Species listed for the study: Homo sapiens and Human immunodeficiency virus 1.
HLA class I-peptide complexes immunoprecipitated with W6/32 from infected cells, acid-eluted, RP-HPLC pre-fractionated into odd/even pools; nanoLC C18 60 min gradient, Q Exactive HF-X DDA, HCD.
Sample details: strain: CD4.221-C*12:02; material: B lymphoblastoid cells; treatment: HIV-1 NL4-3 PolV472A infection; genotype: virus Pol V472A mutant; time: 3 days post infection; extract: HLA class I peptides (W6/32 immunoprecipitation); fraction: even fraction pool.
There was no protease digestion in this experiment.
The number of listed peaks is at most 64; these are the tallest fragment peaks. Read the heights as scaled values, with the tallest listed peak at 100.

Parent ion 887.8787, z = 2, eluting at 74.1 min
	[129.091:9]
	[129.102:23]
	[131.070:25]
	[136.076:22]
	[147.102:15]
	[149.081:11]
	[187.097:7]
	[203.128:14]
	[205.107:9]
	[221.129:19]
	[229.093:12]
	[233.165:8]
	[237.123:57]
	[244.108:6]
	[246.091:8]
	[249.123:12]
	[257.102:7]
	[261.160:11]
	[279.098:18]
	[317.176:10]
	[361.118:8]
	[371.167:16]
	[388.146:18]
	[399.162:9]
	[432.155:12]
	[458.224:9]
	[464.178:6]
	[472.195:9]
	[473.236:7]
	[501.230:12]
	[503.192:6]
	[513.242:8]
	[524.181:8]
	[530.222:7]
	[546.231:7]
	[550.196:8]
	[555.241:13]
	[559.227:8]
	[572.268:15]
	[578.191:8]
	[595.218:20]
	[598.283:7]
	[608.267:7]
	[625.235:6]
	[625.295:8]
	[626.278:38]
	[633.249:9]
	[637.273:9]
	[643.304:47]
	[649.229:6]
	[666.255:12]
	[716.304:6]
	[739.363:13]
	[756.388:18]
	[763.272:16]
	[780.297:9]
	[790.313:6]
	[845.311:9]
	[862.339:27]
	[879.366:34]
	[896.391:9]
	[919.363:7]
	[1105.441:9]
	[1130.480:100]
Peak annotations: 237.123: y2, 879.366: b8, 862.339: b8-NH3, 136.076: imm. Y, 595.218: b5, 279.098: b2, 763.272: b7-NH3, 371.167: internal NAAN, 666.255: b6, 432.155: internal DMNA, 1105.441: b10-NH3, 780.297: b7, 472.195: internal GWNN, 896.391: y8, 524.181: b4, 361.118: internal DMN, 578.191: b5-NH3, 919.363: b9-NH3, 649.229: b6-NH3
Peptide: YDMNAANVGWNNSTFA
Reliability: 0.90
Modified residues: none; Formula: C77H107N21O26S; Calculated monoisotopic mass: 1773.7417 Da; Precursor error: +0.7 ppm; Observed mass: 1773.743 Da